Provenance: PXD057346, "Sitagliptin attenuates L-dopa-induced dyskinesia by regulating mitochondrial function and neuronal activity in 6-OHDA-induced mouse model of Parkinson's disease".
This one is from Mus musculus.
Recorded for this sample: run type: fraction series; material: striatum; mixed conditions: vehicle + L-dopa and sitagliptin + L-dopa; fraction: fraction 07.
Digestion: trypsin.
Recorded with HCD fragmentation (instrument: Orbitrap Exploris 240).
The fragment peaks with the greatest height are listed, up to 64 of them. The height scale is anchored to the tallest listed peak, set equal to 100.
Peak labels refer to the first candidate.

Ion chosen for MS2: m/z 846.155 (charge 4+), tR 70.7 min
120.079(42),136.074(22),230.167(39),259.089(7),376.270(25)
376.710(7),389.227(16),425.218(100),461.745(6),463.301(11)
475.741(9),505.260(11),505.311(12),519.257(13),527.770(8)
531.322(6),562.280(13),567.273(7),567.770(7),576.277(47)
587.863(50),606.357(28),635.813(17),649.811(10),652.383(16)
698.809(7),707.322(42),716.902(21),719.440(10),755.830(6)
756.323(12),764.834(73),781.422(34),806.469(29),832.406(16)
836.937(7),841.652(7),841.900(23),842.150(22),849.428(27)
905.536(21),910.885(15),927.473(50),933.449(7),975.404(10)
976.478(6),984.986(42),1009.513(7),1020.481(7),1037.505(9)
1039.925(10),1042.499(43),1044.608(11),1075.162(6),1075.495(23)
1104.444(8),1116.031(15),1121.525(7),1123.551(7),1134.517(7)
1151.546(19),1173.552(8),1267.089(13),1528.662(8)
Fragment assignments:
- y1 +K(+229.16), 376.27
- y2 +E, 505.31
- y3 +T, 606.36
- y4 +I, 719.44
- y5 +S, 806.47
- y6 +V, 905.54
- y7(2+) +R, 531.32
- y8(2+) +I, 587.86
- y9(2+) +E, 652.38
- y10(2+) +E, 716.90
- y11(2+) +E, 781.42
- y13(2+) +YE, 927.47
- y14(2+) +D, 984.99
- y15(2+) +D, 1042.50
- y16(2+) +F, 1116.03
- y19(2+) +TSN, 1267.09
- b6, 849.43
- b6(2+), 425.22
- b7(2+) +T, 475.74
- b8 +S, 1037.51
- b8(2+), 519.26
- b9 +N, 1151.55
- b9(2+), 576.28
- b10(2+) +F, 649.81
- b11(2+) +D, 707.32
- b12 +D, 1528.66
- b12(2+), 764.83
- b14(2+) +YE, 910.89
- b15(2+) +E, 975.40
- b16(2+) +E, 1039.93
- b17(2+) +E, 1104.44
- y7-NH3, 1044.61
- y12-H2O(2+), 836.94
- y14-NH3(2+), 976.48
- b6-NH3, 832.41
- b7-NH3, 933.45
- b8-NH3, 1020.48
- b9-NH3, 1134.52
- b9-H2O(2+), 567.27
- b11-NH3(2+), 698.81
- b12-H2O(2+), 755.83
- b12-NH3(2+), 756.32
- a8, 1009.51
- a9, 1123.55
- p-H2O(4+), 841.65
- p-NH3(4+), 841.90
- int EE, 259.09
- F immonium, 120.08
- Y immonium, 136.07
- intact tag, 230.17
- b9-H2O(2+) M+1, 567.77
- p-NH3(4+) M+1, 842.15
Leading candidate: (+229.16)-FRGSGDTSNFDDYEEEEIRVSITEK(+229.16), probability 99%
Theoretical neutral mass: 3380.6414 Da
Share of listed intensity explained: 89%
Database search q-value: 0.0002
Protein: cAMP-dependent protein kinase catalytic subunit beta (Prkacb, P68181)
Measured neutral mass: 3380.591 Da
Order not fixed by the main ion series: F1-D6, Y13-E14